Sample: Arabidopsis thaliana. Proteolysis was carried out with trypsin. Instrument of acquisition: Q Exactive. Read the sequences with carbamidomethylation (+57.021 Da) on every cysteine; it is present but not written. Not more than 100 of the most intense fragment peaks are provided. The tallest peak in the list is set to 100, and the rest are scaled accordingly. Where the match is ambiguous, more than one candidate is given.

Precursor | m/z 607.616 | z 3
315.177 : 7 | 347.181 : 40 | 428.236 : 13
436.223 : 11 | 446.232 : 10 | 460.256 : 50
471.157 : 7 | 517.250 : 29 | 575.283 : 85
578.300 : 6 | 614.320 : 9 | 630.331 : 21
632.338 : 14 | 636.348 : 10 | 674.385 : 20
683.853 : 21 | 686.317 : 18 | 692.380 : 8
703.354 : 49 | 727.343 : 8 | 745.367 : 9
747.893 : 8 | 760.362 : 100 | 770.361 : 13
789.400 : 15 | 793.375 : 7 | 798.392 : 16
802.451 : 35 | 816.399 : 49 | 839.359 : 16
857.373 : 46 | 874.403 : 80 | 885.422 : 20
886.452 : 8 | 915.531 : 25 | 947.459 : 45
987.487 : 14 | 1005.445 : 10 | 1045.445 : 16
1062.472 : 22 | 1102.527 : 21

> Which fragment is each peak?
y4+ 460.256
y5+ 575.283
y7+ 760.362
y8+ 874.403
y9+ 1005.445
y10+ 1062.472
b5+ 517.250
b6+ 630.331
b8+ 816.399
y6-NH3+ 686.317
y8-NH3+ 857.373
y10-NH3+ 1045.445
b8-H2O+ 798.392

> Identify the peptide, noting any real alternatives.
AMKDAIEGMNGQDLDGR (high, 99%)